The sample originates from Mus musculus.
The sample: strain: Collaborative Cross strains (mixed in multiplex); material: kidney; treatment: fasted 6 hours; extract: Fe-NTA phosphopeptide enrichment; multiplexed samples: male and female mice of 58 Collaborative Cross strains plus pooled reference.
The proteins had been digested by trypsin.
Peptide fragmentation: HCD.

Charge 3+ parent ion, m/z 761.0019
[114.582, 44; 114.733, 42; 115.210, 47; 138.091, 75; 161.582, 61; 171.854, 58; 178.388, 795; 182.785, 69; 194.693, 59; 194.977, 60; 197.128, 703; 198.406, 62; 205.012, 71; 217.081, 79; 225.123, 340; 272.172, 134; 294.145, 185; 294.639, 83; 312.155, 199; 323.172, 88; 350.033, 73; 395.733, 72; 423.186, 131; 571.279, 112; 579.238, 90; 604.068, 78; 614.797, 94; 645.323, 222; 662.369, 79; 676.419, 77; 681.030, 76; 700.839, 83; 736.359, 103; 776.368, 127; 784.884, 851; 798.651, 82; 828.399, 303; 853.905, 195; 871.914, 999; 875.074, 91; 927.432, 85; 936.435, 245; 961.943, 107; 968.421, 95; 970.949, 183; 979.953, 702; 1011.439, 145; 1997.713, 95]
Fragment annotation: int SE at 217.081 | b2-H3PO4+ at 225.123 | y2+ at 272.172 | b3-H3PO4+ at 312.155 | y10++ at 571.279 | y11++ at 614.797 | y5+ at 645.323 | y13++ at 700.839 | y14++ at 736.359 | y15-NH3++ at 776.368 | y15++ at 784.884 | y16++ at 828.399 | y17++ at 871.914 | y18-H2O++ at 927.432 | y18++ at 936.435 | y19-H2O++ at 970.949 | y19++ at 979.953 | y9-NH3+ at 1011.439
Ranked matches: {"[+42.0106]-S[+79.9663]ISESSPAATSLPNGDC[+57.0215]GRPR": "favoured, 70%", "[+42.0106]-SIS[+79.9663]ESSPAATSLPNGDC[+57.0215]GRPR": "outside chance, 30%"}
Too few site-determining ions to place the modification firmly.
Protein match: Adenylosuccinate synthetase isozyme 2 (Adss2, P46664)
Species: Mus musculus